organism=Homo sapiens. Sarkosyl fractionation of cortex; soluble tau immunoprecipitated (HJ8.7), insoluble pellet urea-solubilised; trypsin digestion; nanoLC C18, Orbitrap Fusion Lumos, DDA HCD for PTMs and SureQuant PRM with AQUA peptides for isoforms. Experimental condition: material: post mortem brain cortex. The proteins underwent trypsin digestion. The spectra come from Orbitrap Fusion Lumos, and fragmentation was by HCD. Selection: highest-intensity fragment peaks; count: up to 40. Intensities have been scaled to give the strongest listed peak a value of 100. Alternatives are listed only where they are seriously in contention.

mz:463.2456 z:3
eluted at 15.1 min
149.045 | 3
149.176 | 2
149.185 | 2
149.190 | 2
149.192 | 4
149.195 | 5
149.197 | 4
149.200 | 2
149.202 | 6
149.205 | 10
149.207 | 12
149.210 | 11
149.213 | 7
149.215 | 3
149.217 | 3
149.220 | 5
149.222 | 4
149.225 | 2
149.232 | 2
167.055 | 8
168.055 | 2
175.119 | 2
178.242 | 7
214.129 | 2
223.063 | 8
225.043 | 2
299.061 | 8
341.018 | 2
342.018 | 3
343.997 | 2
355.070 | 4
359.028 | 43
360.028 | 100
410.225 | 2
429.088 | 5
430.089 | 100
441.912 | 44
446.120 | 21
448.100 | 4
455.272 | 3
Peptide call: RRNPAGSVVM[Oxidation]ER
Confidence: 60%
Lower-ranked matches: something unlisted 40%
Precursor neutral mass: 1386.715 Da
Peaks accounted for: y1 = 175.119, b3^2 = 214.129, b3-17 = 410.225, precursor-64^3 = 441.912